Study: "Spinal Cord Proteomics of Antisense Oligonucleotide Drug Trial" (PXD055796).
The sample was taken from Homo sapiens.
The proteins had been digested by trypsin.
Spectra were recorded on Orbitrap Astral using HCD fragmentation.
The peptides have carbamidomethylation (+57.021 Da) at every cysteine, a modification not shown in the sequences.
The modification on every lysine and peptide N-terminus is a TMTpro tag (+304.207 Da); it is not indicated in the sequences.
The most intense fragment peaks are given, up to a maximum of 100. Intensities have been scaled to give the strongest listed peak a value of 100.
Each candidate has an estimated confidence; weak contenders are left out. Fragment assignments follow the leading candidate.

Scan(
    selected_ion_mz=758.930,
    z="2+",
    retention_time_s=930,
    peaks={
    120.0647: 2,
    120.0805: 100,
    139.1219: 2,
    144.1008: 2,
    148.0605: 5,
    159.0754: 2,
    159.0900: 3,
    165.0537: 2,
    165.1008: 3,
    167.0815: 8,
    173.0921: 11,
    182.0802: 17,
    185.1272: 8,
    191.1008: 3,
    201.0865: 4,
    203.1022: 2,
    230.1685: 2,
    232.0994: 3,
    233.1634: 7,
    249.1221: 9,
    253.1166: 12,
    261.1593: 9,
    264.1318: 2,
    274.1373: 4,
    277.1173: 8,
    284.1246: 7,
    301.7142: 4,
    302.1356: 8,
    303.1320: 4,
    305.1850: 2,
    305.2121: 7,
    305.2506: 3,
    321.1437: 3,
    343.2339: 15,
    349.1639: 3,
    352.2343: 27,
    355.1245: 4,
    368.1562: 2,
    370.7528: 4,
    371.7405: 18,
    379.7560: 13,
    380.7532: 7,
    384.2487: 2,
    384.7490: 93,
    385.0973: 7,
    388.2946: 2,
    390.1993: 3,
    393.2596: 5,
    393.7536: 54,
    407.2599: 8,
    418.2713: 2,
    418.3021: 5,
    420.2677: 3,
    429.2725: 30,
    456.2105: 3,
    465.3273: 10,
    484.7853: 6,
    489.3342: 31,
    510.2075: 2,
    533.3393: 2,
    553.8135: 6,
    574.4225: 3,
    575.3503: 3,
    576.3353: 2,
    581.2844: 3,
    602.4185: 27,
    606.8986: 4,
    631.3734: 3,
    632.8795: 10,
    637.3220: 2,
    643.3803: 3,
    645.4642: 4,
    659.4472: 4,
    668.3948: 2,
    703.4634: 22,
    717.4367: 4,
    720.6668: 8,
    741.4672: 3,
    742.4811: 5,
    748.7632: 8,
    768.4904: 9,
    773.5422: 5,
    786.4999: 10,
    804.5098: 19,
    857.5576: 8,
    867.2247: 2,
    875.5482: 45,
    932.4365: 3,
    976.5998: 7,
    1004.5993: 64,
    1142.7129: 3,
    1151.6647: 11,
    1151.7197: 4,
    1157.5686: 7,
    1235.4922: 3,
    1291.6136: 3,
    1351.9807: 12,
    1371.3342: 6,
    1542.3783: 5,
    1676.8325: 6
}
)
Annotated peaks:
- y1 +Y, 182.0802
- y2 +A, 253.1166
- b1 +L, 418.3021
- b2 +A, 489.3342
- b3 +L, 602.4185
- b4 +T, 703.4634
- b5 +T, 804.5098
- b6 +A, 875.5482
- b7 +E, 1004.5993
- b8 +F, 1151.6647
- b5-H2O, 786.4999
- a3, 574.4225
- a7, 976.5998
- int(TTA), 274.1373
- int(TAE-H2O), 284.1246
- int(TAE), 302.1356
- int(EFL), 390.1993
- immonium F, 120.0805
- cleaved tag, 305.2121
Putative IDs:
- LALTTAEFLAY (0.99)
Mods: only the fixed ones
Monoisotopic mass: 1515.8509 Da
Matched intensity: 40%
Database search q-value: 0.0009
Observed mass: 1515.845 Da
Cleavage: one end was not made by the enzyme